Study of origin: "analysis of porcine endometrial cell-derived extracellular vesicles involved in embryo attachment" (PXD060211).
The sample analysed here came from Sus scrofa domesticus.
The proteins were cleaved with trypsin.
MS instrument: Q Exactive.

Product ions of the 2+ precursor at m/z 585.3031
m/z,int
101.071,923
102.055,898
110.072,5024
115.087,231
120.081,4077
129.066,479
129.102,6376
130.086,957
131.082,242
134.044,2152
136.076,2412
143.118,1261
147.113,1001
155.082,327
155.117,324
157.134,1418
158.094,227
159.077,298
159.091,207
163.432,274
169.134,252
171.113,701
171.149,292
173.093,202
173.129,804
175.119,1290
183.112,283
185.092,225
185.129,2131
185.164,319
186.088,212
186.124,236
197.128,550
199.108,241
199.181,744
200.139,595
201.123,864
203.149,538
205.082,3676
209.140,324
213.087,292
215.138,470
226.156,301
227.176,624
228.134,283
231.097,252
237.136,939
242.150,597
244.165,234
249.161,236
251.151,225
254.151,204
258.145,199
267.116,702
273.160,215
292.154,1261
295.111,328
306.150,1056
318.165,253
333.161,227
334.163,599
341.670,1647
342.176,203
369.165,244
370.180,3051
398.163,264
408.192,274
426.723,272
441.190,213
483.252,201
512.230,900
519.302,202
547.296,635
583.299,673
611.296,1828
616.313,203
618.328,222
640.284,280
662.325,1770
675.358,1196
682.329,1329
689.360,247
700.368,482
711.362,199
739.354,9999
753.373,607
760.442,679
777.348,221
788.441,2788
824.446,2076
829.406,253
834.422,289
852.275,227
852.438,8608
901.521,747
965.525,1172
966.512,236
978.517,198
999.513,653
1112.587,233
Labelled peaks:
m/z 101.071: internal AG-28
m/z 110.072: imm(H)
m/z 129.066: internal AG
m/z 134.044: y1
m/z 143.118: internal AV-28
m/z 157.134: internal LA-28
m/z 171.113: internal AV
m/z 185.129: internal LA
m/z 199.181: internal LL-28
m/z 205.082: y2
m/z 209.140: a2
m/z 227.176: internal LL
m/z 228.134: internal VAG
m/z 237.136: b2
m/z 242.150: internal AVA
m/z 306.150: b6^2
m/z 318.165: y3
m/z 341.670: b7^2
m/z 370.180: b8^2
m/z 426.723: b9^2
m/z 441.190: b4
m/z 512.230: b5
m/z 547.296: b6-64
m/z 583.299: a6
m/z 611.296: b6
m/z 675.358: b8-64
m/z 682.329: b7
m/z 711.362: a8
m/z 739.354: b8
m/z 788.441: b9-64
m/z 824.446: a9
m/z 834.422: b9-18
m/z 852.438: b9
m/z 901.521: b10-64
m/z 965.525: b10
Call: HVGM[+15.9949]AVAGLLAD
Estimated confidence: 0.99
Molecular formula: C50H84N14O16S
Mass error: +0.5 ppm
Matched intensity: 61%
Bond coverage: 9 of 11
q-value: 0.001
Specificity: one end was not made by the enzyme
Residues the ladder does not order: H1-V2, G3-M4